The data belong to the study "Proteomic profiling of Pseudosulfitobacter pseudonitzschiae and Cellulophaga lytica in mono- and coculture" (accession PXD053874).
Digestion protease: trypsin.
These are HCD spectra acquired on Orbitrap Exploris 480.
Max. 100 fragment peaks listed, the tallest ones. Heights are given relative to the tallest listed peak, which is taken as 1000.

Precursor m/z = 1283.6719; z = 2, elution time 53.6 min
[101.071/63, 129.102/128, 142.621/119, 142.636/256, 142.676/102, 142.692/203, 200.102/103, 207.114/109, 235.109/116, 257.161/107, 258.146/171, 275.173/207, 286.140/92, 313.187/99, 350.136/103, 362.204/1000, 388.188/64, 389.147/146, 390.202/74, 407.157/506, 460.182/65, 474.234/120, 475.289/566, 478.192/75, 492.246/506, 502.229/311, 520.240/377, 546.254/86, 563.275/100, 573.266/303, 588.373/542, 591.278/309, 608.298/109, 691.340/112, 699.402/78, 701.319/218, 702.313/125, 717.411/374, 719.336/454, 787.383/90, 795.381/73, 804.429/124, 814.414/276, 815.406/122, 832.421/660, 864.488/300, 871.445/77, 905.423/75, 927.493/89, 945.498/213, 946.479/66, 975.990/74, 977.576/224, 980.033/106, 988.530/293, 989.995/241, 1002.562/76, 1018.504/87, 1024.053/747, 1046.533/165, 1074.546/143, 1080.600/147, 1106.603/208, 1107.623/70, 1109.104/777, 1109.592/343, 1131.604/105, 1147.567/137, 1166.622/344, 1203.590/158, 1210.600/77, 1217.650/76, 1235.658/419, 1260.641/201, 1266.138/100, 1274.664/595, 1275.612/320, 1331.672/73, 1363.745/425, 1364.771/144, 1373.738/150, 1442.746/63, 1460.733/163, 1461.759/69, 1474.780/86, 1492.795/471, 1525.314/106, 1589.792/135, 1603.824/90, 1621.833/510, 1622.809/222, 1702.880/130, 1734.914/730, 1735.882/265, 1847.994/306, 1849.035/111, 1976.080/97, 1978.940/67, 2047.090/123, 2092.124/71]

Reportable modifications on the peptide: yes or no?
No modifications to list.

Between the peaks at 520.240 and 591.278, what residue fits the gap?
The peaks are 71.038 apart, matching alanine (A) with residue mass 71.037.

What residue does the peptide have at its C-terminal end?
Residue: lysine (K).

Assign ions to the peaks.
275.173 = y2 +QK, 362.204 = y3 +S, 475.289 = y4 +L, 588.373 = y5 +L, 717.411 = y6 +E, 864.488 = y7 +F, 977.576 = y8 +L, 1106.603 = y9 +E, 1235.658 = y10 +E, 1363.745 = y11 +K, 1492.795 = y12 +E, 1621.833 = y13 +E, 1734.914 = y14 +L, 1847.994 = y15 +I, 1976.080 = y16 +Q, 988.530 = y16^2, 2047.090 = y17 +A, 1024.053 = y17^2, 1080.600 = y18^2 +I, 1109.104 = y19^2 +G, 1166.622 = y20^2 +D, 235.109 = b2 +SF, 350.136 = b3 +D, 407.157 = b4 +G, 520.240 = b5 +I, 591.278 = b6 +A, 719.336 = b7 +Q, 832.421 = b8 +I, 945.498 = b9 +L, 1074.546 = b10 +E, 1203.590 = b11 +E, 1331.672 = b12 +K, 1460.733 = b13 +E, 1589.792 = b14 +E, 795.381 = b14^2, 1702.880 = b15 +L, 1978.940 = b17 +FE, 989.995 = b17^2, 1046.533 = b18^2 +L, 1210.600 = b21^2 +LSQ, 129.102 = y1-H2O, 257.161 = y2-H2O, 258.146 = y2-NH3, 699.402 = y6-H2O, 1217.650 = y10-H2O, 1474.780 = y12-H2O, 1603.824 = y13-H2O, 980.033 = y16-NH3^2, 389.147 = b4-H2O, 502.229 = b5-H2O, 573.266 = b6-H2O, 701.319 = b7-H2O, 702.313 = b7-NH3, 814.414 = b8-H2O, 815.406 = b8-NH3, 927.493 = b9-H2O, 207.114 = a2, 492.246 = a5, 691.340 = a7, 804.429 = a8, 1274.664 = parent-H2O^2, 200.102 = int. AQ, 286.140 = int. DGI, 313.187 = int. IAQ, 390.202 = int. ELF, 101.071 = immonium Q

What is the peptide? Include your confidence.
SFDGIAQILEEKEELFELLSQK, 0.99

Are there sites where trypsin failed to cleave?
1 missed, following K12.

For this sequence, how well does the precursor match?
Compared with the calculated m/z (1283.6680), the error amounts to +3.1 ppm.